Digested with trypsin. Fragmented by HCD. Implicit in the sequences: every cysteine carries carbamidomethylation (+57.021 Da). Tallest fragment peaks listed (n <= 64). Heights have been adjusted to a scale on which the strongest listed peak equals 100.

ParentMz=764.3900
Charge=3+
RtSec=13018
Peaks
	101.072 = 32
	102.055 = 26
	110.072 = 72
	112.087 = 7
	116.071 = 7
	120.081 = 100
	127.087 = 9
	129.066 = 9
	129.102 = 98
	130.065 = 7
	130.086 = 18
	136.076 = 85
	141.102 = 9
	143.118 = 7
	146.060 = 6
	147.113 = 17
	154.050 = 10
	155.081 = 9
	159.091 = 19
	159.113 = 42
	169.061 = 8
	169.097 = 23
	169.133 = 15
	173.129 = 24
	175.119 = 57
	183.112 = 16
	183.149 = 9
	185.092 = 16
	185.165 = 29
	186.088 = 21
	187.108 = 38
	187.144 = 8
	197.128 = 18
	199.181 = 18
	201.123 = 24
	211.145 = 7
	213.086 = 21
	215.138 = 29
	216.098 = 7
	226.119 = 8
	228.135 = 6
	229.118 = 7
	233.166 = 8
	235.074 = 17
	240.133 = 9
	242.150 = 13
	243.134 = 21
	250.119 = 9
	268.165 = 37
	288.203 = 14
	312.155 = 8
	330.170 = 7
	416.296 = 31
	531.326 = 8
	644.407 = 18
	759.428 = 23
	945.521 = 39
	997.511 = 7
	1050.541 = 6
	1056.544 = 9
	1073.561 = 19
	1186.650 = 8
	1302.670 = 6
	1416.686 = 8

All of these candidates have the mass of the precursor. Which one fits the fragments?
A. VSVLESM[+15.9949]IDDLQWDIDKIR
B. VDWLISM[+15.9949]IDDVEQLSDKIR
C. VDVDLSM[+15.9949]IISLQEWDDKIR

Answer: A
How many b and y ions does each candidate match? 11 for A, 4 for B and 4 for C.

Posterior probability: 0.99
What each peak is:
| m/z | ion |
|---|---|
| 101.072 | Imm-Q |
| 102.055 | Imm-E |
| 112.087 | Imm-R-NH3 |
| 159.091 | Imm-W |
| 159.113 | a2 |
| 169.097 | b2-H2O |
| 175.119 | y1 |
| 187.108 | b2 |
| 268.165 | b3-H2O |
| 288.203 | y2 |
| 416.296 | y3 |
| 531.326 | y4 |
| 644.407 | y5 |
| 759.428 | y6 |
| 945.521 | y7 |
| 1056.544 | y8-NH3 |
| 1073.561 | y8 |
| 1186.650 | y9 |
| 1416.686 | y11 |